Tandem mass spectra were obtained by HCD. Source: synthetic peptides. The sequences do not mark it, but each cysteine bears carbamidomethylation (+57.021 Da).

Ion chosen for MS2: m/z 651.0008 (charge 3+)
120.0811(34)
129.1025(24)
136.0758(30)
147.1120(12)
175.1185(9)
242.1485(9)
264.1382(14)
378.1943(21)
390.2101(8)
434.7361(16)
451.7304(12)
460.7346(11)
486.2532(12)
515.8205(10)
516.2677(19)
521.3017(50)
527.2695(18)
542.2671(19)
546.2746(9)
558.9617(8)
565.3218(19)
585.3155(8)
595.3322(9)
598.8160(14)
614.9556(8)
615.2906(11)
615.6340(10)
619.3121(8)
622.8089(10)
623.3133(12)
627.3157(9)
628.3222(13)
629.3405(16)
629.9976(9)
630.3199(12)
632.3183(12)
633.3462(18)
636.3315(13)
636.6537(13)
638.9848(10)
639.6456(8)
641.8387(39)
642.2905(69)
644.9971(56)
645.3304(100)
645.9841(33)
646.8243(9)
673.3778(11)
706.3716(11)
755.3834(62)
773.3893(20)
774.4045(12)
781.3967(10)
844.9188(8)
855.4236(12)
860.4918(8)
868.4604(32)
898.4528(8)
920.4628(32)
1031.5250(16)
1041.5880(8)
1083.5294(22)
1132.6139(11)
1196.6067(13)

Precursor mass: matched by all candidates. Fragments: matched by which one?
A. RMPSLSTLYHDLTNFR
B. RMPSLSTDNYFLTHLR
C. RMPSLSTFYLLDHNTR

Option: C; peptide: RMPSLSTFYLLDHNTR.

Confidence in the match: 0.99
Marked peaks: 120.0811 is imm. F, 136.0758 is imm. Y, 175.1185 is y1, 264.1382 is y4(2+), 378.1943 is y6(2+), 390.2101 is y3, 434.7361 is y7(2+), 451.7304 is b8-H2O(2+), 460.7346 is b8(2+), 486.2532 is int PSLST, 516.2677 is y8(2+), 527.2695 is y4, 542.2671 is b9(2+), 585.3155 is b5, 598.8160 is b10(2+), 642.2905 is y5, 644.9971 is precursor-H2O(3+), 645.3304 is precursor-NH3(3+), 755.3834 is y6, 773.3893 is b7, 781.3967 is b13(2+), 868.4604 is y7, 920.4628 is b8, 1031.5250 is y8, 1083.5294 is b9, 1196.6067 is b10